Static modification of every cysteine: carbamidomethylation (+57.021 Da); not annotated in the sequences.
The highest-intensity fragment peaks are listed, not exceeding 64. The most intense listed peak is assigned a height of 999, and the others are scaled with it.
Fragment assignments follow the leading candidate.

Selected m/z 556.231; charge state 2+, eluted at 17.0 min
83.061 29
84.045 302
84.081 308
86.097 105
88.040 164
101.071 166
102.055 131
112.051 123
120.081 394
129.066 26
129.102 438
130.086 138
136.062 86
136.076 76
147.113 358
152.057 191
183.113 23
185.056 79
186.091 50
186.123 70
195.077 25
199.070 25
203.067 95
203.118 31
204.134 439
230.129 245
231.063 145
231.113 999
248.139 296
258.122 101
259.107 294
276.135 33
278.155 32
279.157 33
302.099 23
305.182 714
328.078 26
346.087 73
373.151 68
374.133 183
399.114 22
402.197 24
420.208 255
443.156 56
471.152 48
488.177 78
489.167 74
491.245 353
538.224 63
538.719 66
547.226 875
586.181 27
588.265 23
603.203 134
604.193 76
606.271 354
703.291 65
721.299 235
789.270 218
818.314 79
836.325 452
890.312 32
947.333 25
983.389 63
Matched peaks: 147.113 y1 +K, 204.134 y2 +G, 305.182 y3 +T, 420.208 y4 +D, 491.245 y5 +A, 606.271 y6 +D, 721.299 y7 +D, 836.325 y8 +D, 983.389 y9 +F, 276.135 b2 +QF, 129.102 y1-H2O, 130.086 y1-NH3, 186.123 y2-H2O, 402.197 y4-H2O, 588.265 y6-H2O, 703.291 y7-H2O, 818.314 y8-H2O, 258.122 b2-H2O, 259.107 b2-NH3, 373.151 b3-H2O, 374.133 b3-NH3, 488.177 b4-H2O, 603.203 b5-H2O, 604.193 b5-NH3, 789.270 b7-H2O, 890.312 b8-H2O, 947.333 b9-H2O, 101.071 a1, 248.139 a2, 547.226 precursor-H2O++, 203.067 internal-DD-CO, 231.063 internal-DD, 302.099 internal-DDA, 346.087 internal-DDD, 84.045 imm. Q-NH3, 84.081 imm. K-NH3, 88.040 imm. D, 120.081 imm. F
Proposed sequence: QFDDDADTGK
Certainty: 0.99
Theoretical neutral mass: 1110.4465 Da
Cleavages seen: 9 of 9
Source protein: Zinc finger HIT domain-containing protein 1 (ZNHIT1, O43257)
Precursor neutral mass: 1110.447 Da

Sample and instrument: Species: Homo sapiens. Fragmentation by HCD.